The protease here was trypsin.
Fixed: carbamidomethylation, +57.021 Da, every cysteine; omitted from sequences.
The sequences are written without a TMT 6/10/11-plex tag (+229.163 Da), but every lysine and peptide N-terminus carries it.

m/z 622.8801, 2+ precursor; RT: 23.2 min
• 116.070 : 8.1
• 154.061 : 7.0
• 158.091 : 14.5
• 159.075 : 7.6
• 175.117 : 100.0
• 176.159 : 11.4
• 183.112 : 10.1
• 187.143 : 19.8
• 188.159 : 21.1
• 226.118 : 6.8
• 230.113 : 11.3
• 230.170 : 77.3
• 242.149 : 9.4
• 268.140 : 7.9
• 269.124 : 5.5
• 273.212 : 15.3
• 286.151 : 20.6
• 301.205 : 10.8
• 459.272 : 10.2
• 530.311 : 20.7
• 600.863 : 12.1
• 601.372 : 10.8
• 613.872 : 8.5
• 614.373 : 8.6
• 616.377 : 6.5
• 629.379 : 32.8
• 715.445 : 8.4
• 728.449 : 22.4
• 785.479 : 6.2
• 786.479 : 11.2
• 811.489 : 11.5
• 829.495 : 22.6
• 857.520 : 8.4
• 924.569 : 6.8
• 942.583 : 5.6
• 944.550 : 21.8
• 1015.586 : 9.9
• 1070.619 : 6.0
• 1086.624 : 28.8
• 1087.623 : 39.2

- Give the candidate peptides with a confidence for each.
  ASAAVVTIQR (confidence 99%)

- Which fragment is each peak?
  y1 = 175.117; whole tag = 230.170; b5 = 629.379; b7 = 829.495; b6 = 728.449; y9 = 944.550; b4 = 530.311; y2-NH3 = 286.151; a1 = 273.212; y1-NH3 = 158.091; b7-H2O = 811.489; SAA internal = 230.113; y7 = 786.479; b1 = 301.205; b3 = 459.272; IQ internal = 242.149; parent-NH3 2+ = 614.373; parent-H2O 2+ = 613.872; y8 = 857.520; y6 = 715.445; SA internal = 159.075; b8-H2O = 924.569; y5 = 616.377; b8 = 942.583

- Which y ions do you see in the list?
  y1, y5, y6, y7, y8 and y9.

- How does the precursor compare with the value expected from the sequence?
  Calculated m/z 622.8798 implies an error of +0.4 ppm.

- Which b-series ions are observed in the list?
  b1, b3, b4, b5, b6, b7 and b8.